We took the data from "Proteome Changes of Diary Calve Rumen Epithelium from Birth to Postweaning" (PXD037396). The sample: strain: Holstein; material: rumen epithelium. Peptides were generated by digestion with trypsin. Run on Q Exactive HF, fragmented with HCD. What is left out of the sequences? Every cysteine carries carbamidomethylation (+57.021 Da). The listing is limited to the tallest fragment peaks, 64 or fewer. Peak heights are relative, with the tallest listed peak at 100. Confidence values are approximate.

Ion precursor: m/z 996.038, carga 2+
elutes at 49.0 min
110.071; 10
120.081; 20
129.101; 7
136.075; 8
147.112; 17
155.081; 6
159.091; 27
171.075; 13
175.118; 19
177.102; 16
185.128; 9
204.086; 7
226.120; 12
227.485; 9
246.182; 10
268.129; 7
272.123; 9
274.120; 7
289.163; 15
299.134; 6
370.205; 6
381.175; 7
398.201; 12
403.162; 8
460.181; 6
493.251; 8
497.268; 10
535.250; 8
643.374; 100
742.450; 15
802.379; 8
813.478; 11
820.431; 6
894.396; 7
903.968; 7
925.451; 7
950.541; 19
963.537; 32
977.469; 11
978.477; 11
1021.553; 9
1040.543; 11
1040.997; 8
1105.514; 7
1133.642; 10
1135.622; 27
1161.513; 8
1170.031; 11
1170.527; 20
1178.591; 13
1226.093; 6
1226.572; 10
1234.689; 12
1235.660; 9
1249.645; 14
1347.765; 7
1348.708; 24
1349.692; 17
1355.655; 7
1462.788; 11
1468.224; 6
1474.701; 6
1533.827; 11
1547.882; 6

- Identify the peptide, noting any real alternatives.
  1. IASWADLVNAHAVPGSGVVK, very strong

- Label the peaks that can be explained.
  y1 147.112, y2 246.182, y7 643.374, y8 742.450, y9 813.478, y10 950.541, y12 1135.622, y13 1234.689, y14 1347.765, y15 1462.788, y16 1533.827, y18²⁺ 903.968, b2 185.128, b11 1178.591, b12 1249.645, b13 1348.708, y1-H2O 129.101, internal PG 155.081, internal SW 274.120, internal PGSG 299.134, internal PGSGV 398.201, internal SWAD 460.181, internal PGSGVV 497.268, immonium H 110.071, immonium W 159.091